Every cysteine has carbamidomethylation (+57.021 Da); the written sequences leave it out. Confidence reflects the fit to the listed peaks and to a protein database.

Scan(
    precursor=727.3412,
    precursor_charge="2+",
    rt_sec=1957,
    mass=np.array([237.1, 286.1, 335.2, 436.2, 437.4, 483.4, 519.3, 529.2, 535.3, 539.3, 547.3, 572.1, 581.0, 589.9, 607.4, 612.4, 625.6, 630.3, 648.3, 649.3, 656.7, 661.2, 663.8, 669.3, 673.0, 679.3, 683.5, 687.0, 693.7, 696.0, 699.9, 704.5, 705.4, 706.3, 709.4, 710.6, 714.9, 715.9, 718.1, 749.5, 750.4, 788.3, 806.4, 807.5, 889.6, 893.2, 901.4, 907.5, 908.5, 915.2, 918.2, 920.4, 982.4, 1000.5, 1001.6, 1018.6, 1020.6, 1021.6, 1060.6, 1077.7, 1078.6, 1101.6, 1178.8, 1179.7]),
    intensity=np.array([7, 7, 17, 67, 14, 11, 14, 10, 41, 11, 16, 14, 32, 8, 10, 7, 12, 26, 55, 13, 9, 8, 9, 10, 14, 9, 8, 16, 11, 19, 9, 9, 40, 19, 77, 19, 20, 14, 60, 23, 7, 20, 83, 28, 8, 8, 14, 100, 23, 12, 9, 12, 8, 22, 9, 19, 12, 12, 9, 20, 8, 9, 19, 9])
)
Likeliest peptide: DCTGLTGTLVTCR
Confidence in the match: 0.99
Alternatives: nothing close
Elemental formula: C57H100N18O22S2; Error: -1.5 ppm; Explained intensity: 68%; Protein match: Uncharacterized protein (Tb10.61.3115, Q388L8); Precursor neutral mass: 1452.668 Da; Residues the ladder does not order: D1-C2, T8-L9, C12-R13
Annotated peaks: 335.2 y2 | 436.2 y3 | 437.4 y3 M+1 | 519.3 a5 | 529.2 b5-H2O | 535.3 y4 | 539.3 y10²⁺ | 547.3 b5 | 581.0 y11-H2O²⁺ | 589.9 y11²⁺ | 630.3 b6-H2O | 648.3 b6 or y5 | 705.4 b7 | 706.3 b7 M+1 | 718.1 parent-H2O²⁺ | 749.5 y6 | 750.4 y6 M+1 | 788.3 b8-H2O | 806.4 y7 | 807.5 y7 M+1 | 901.4 b9-H2O | 907.5 y8 | 908.5 y8 M+1 | 1000.5 b10-H2O | 1001.6 b10-H2O M+1 | 1018.6 b10 | 1020.6 y9 | 1060.6 y10-NH3 | 1077.7 y10 | 1078.6 y10 M+1 | 1101.6 b11-H2O | 1178.8 y11 | 1179.7 y11 M+1

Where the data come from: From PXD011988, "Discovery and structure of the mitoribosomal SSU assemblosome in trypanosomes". Taxonomy: Trypanosoma brucei brucei TREU927. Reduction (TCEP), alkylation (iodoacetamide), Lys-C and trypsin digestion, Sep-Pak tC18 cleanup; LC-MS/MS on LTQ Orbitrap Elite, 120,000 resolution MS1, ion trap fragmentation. Sample conditions: strain: TREU927; material: affinity-purified mitoribosomal small subunit assembly intermediate. Proteolysis was carried out with trypsin. These spectra were measured on LTQ Orbitrap Elite. Expect fragment mass errors of up to 0.5 m/z.